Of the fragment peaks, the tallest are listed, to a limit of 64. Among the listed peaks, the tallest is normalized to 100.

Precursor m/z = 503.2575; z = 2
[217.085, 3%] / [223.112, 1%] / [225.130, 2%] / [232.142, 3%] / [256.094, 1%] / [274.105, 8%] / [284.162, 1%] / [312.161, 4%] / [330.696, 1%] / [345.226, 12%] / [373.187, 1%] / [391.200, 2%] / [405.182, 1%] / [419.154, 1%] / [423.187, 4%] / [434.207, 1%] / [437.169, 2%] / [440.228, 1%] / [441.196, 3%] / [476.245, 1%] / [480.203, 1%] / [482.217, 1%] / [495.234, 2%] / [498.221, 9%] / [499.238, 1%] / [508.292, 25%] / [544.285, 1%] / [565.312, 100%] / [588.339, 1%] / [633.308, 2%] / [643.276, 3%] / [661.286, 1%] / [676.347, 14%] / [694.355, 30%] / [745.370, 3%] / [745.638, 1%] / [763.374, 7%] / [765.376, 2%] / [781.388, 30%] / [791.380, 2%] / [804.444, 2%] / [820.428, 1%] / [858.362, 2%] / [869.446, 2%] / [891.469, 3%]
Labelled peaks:
y2+ +GR 232.142
y3+ +I 345.226
y4+ +Y 508.292
y5+ +G 565.312
y6+ +E 694.355
y7+ +S 781.388
y7++ 391.200
b3+ +[Gln->pyro-Glu]-QIS 312.161
b4+ +E 441.196
b5+ +G 498.221
b6+ +Y 661.286
y6-H2O+ 676.347
y7-H2O+ 763.374
b4-H2O+ 423.187
b6-H2O+ 643.276
a3+ 284.162
internal SE 217.085
internal SEG-H2O 256.094
internal SEG 274.105
internal SEGY 437.169
First choice: [Gln->pyro-Glu]-QISEGYIGR, probability 0.99
PTMs: cyclisation to pyroglutamate on the N-terminus
Molecular formula: C44H68N12O15
Cleavages seen: 6 of 8
Taxon: Phytophthora nicotianae

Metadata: The sample derives from Phytophthora nicotianae. Sample conditions: material: zoospore flagella membrane fraction; time: zoospore stage; medium: V8 liquid medium, then 2% water agar for 7 days, zoospores released in water; extract: membrane-enriched (Mem-PER), SDS-PAGE gel band in-gel tryptic digest. Proteolysis: trypsin. Mass spectrometer: timsTOF Pro.